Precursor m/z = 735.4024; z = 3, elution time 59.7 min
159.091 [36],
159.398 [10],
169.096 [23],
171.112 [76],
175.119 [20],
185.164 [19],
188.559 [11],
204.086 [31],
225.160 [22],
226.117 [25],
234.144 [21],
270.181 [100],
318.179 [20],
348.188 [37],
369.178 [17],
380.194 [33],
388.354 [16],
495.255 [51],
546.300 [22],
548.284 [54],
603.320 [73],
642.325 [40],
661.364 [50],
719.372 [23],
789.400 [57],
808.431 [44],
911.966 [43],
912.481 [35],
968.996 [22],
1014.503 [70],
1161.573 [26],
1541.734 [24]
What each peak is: y2 = 234.14, y3 = 348.19, y4 = 495.26, y5 = 642.33, y6 = 789.40, y8 = 1014.50, y9 = 1161.57, b2 = 171.11, b3 = 270.18, internal PA = 169.10, internal PQ = 226.12, internal IHE = 380.19, internal PAIHE = 548.28, internal PAIHEI = 661.36
Proposed sequence: GLVLPAIHEIFPQFFFNSK, 99%
Mods: none
Molecular formula: C109H158N24O25
Mass error: +1.1 ppm
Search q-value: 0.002
Source protein: Larval serum protein 1 alpha chain (Lsp1alpha, P11995)
Residues: 154-172
Measured neutral mass: 2203.185 Da
Order taken from the database: G1-L2, L4-I10, P12-Q13, S18-K19

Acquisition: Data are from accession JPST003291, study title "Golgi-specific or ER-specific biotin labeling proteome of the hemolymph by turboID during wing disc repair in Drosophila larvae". The sample comes from Drosophila melanogaster. Sample details: material: larval hemolymph; genotype: fat body Mgat2-V5-TurboID (Golgi-targeted); treatment: wing disc ablation. Digestion was done with trypsin. Run on Q Exactive, fragmented with HCD.